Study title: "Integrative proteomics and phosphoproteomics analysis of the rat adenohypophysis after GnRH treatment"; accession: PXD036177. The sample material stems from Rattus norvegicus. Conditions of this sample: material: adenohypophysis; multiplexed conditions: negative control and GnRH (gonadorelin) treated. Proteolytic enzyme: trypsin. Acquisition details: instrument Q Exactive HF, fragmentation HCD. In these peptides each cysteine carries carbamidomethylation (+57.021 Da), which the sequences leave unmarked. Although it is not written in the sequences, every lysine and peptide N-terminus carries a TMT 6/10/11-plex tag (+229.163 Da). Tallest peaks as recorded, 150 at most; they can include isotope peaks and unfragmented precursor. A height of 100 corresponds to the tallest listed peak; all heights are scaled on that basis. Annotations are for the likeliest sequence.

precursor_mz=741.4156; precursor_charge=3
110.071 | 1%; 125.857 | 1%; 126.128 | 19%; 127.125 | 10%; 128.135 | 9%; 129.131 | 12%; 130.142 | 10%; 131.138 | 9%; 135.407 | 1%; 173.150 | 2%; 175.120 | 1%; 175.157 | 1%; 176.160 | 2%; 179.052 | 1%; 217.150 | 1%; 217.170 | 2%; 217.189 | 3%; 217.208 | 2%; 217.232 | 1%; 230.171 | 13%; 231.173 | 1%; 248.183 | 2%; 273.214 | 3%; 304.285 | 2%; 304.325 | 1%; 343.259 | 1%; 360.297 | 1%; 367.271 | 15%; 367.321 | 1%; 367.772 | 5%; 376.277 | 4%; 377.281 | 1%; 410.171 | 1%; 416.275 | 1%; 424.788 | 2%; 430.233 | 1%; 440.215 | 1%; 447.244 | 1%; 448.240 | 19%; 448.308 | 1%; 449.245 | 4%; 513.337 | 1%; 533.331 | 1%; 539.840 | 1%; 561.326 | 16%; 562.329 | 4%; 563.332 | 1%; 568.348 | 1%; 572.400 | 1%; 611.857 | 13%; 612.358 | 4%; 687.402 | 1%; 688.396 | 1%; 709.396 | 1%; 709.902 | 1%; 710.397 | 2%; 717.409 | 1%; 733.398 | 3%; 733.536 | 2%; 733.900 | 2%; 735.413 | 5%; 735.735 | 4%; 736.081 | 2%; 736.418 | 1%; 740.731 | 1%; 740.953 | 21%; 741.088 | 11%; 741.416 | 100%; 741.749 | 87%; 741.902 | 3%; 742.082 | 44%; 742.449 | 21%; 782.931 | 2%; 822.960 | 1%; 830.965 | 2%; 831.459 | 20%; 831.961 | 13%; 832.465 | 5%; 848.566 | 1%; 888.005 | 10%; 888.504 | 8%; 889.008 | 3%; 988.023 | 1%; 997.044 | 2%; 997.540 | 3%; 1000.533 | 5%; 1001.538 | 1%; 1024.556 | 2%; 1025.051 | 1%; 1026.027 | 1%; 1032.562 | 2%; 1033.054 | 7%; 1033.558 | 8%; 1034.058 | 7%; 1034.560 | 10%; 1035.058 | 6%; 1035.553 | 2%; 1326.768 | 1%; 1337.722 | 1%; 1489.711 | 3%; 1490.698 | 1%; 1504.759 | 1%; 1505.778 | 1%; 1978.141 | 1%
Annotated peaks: 376.277 -> y1+, 733.536 -> y2+, 367.271 -> y2++, 848.566 -> y3+, 424.788 -> y3++, 539.840 -> y5++, 568.348 -> y6++, 611.857 -> y7++, 1337.722 -> y8+, 733.398 -> y9++, 782.931 -> y10++, 831.459 -> y11++, 888.005 -> y12++, 448.240 -> b1+, 561.326 -> b2+, 1000.533 -> b6+, 1489.711 -> b11+, 416.275 -> y3-NH3++, 822.960 -> y11-NH3++, 533.331 -> a2+, 735.413 -> prec-H2O+++, 735.735 -> prec-NH3+++, 741.416 -> prec+++, 440.215 -> internal PVQD, 230.171 -> cleaved tag, 126.128 -> reporter ion, 127.125 -> reporter ion, 128.135 -> reporter ion, 129.131 -> reporter ion, 130.142 -> reporter ion, 131.138 -> reporter ion, 231.173 -> cleaved tag 13C, 367.772 -> y2++ 13C, 377.281 -> y1+ 13C, 449.245 -> b1+ 13C, 562.329 -> b2+ 13C, 563.332 -> b2+ 13C2, 612.358 -> y7++ 13C, 733.900 -> y9++ 13C, 741.749 -> prec+++ 13C, 742.082 -> prec+++ 13C2, 831.961 -> y11++ 13C, 832.465 -> y11++ 13C2, 888.504 -> y12++ 13C, 889.008 -> y12++ 13C2, 1001.538 -> b6+ 13C
Likeliest peptide: W(diox)LPVQDSGTEDKK
ID confidence: 90%
Next best: none
Monoisotopic mass: 2221.2199 Da; Precursor error: +2.3 ppm; Matched intensity: 75%; Bond coverage: 11 of 12; Species: Rattus norvegicus; Precursor neutral mass: 2221.225 Da